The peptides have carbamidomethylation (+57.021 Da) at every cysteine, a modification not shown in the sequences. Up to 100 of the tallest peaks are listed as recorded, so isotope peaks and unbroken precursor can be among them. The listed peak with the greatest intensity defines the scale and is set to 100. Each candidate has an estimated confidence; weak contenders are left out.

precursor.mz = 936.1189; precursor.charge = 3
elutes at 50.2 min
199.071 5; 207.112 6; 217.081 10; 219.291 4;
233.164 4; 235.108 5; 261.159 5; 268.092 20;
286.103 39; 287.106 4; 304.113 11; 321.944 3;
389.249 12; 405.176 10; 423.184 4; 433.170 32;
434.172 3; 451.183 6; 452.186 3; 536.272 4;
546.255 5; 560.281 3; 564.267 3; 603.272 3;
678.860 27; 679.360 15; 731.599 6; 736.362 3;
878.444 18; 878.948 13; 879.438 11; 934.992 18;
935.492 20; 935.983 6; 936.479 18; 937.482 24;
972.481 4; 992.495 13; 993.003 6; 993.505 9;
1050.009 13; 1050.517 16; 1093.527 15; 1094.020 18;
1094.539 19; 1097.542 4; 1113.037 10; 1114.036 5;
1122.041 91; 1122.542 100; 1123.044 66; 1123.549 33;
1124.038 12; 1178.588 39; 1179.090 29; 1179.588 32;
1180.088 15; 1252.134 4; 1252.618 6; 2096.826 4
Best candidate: DTSFLGSDDIGNIDVREPELEDLTR, near certain
Modifications: none
Chemical formula: C118H188N32O47
Theoretical neutral mass: 2805.3305 Da
Backbone bonds with an ion: 12 of 24
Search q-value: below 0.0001
Protein: E3 SUMO-protein ligase RanBP2 (RANBP2, P49792)
Order taken from the database: D1-T2, D9-I10, G11-I13, V15-E17, P18-D22, L23-R25
Peak assignments: 199.071 b2-H2O, 207.112 int(SF-CO), 217.081 b2, 233.164 int(FL-CO), 235.108 int(SF), 261.159 int(FL), 286.103 b3-H2O, 287.106 b3-H2O M+1, 304.113 b3, 389.249 y3, 423.184 a4, 433.170 b4-H2O, 434.172 b4-H2O M+1, 451.183 b4, 452.186 b4 M+1, 536.272 a5, 546.255 b5-H2O, 564.267 b5, 603.272 b6-H2O, 678.860 y11++, 679.360 y11++ M+1, 736.362 y12++, 878.444 y15++, 878.948 y15++ M+1, 972.481 y8, 992.495 y17++, 993.003 y17++ M+1, 993.505 y17++ M+2, 1050.009 y18++, 1050.517 y18++ M+1, 1093.527 y19++, 1094.020 y19++ M+1, 1113.037 y20-H2O++, 1122.041 y20++, 1122.542 y20++ M+1, 1123.044 y20++ M+2, 1123.549 y20++ M+3, 1178.588 y21++, 1179.090 y21++ M+1, 1179.588 y21++ M+2, 1180.088 y21++ M+3, 1252.134 y22++

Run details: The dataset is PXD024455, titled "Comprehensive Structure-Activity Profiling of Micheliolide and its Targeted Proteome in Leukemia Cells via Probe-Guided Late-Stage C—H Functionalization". The sample under study is from Homo sapiens. Experimental condition: strain: M9-ENL1; material: cell lysate; extract: neutravidin pull-down with biotinylated micheliolide probe. Cleaved with trypsin. The fragmentation method was HCD, and the measurements were made on Q Exactive Plus.